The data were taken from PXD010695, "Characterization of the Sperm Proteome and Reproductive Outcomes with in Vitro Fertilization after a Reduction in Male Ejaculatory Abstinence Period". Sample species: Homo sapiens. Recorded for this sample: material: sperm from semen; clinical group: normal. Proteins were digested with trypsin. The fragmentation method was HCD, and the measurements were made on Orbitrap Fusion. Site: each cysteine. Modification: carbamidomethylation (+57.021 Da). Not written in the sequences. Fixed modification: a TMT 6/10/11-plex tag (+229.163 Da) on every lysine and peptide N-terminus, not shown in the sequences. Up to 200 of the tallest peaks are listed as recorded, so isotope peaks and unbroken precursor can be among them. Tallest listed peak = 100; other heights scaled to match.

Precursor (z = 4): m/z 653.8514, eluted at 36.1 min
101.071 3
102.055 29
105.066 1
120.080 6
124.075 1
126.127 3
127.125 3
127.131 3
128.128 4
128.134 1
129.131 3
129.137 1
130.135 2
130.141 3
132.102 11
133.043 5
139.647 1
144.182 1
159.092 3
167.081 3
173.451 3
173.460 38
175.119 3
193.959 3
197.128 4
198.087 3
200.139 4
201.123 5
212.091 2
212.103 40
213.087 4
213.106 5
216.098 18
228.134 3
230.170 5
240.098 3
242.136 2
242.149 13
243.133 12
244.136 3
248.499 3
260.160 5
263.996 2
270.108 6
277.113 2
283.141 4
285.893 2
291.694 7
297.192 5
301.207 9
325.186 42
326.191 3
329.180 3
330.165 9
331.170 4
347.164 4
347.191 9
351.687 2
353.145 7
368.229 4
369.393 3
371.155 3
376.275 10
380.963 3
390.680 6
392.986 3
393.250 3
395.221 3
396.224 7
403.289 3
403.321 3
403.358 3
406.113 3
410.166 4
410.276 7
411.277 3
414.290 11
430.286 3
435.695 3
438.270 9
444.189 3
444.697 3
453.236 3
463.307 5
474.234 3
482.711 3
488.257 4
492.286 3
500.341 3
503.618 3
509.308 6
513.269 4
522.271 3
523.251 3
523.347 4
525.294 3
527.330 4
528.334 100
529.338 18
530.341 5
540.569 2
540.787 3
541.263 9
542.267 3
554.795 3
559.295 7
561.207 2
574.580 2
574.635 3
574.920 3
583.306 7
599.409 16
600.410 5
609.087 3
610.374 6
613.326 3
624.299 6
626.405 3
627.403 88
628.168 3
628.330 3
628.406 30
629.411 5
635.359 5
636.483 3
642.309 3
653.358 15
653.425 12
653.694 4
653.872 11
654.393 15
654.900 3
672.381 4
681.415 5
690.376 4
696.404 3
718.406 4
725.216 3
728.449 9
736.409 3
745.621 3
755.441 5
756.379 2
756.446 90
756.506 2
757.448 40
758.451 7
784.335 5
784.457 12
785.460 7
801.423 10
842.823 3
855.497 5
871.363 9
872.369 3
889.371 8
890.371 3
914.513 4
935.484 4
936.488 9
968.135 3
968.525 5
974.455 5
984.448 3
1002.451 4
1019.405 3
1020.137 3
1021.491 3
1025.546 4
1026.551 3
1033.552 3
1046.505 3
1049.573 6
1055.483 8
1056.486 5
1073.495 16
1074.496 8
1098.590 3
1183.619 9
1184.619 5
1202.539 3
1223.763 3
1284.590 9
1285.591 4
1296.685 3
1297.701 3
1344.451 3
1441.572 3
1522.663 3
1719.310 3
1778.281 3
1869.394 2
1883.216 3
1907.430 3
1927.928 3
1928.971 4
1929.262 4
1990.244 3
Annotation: 132.102: y1 +L; 260.160: y2 +Q; 347.191: y3 +S; 784.457: y7; 855.497: y8 +A; 301.207: b1 +A; 414.290: b2 +L; 528.334: b3 +N; 627.403: b4 +V; 756.446: b5 +E; 968.525: b7 +PD; 1025.546: b8 +G; 1183.619: b10 +TG; 242.149: y2-H2O; 243.133: y2-NH3; 329.180: y3-H2O; 330.165: y3-NH3; 610.374: b4-NH3; 500.341: a3; 599.409: a4; 728.449: a5; 198.087: int. SQ-H2O; 200.139: int. LN-CO; 201.123: int. SL; 212.103: int. PN; 213.087: int. PD; 216.098: int. SQ; 228.134: int. LN; 270.108: int. PDG; 283.141: int. APN; 325.186: int. PNI; 371.155: int. PDGT; 396.224: int. LAPN; 438.270: int. PNII; 541.263: int. PDGTGL; 653.358: int. PNIISQ; 101.071: immonium Q; 102.055: immonium E; 133.043: immonium C(cam); 230.170: whole tag; 126.127: reporter ion; 127.125: reporter ion; 127.131: reporter ion; 128.128: reporter ion; 128.134: reporter ion; 129.131: reporter ion; 129.137: reporter ion; 130.135: reporter ion; 130.141: reporter ion; 213.106: int. PN M+1; 244.136: y2-NH3 M+1; 326.191: int. PNI M+1; 331.170: y3-NH3 M+1; 529.338: b3 M+1; 530.341: b3 M+2; 542.267: int. PDGTGL M+1; 600.410: a4 M+1; 628.406: b4 M+1; 629.411: b4 M+2; 757.448: b5 M+1; 758.451: b5 M+2; 785.460: y7 M+1; 1026.551: b8 M+1; 1184.619: b10 M+1
Best hit: ALNVEPDGTGLTCSLAPNIISQL [99%]
Theoretical neutral mass: 2611.3730 Da
Matched intensity: 59%
Organism: Homo sapiens
Order not fixed by the main ion series: P6-D7, T9-G10, L11-L15, P17-I20